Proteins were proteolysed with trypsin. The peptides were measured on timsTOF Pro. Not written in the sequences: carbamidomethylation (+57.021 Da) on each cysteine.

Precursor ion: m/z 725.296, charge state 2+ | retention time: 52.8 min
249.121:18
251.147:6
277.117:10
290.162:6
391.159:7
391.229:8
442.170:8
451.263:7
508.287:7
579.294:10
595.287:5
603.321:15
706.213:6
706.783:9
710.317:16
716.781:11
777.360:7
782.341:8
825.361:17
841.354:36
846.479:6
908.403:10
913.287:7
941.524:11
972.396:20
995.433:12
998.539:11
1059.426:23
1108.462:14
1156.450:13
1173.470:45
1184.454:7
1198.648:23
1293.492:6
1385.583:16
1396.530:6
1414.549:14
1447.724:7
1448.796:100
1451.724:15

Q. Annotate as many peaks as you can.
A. y10 1173.470, y7 841.354, y9 1059.426, y8 972.396, a2 249.121, y6 710.317, y10-NH3 1156.450, y9-CH4SO 995.433, precursor-NH3++ 716.781, b2 277.117, y8-CH4SO 908.403, y3 391.229, b3 391.159, y7-CH4SO 777.360, y5 595.287

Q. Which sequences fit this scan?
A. FENSMMDM(ox)GFPK
Estimated confidence: 95%
Runners-up: -
Probable co-eluting peptide: HITVGPAGIWGVNK [z=2] - b2 251.147, b4 451.263, b5 508.287, y5 603.321, b9 846.479, y10 998.539, y12 1198.648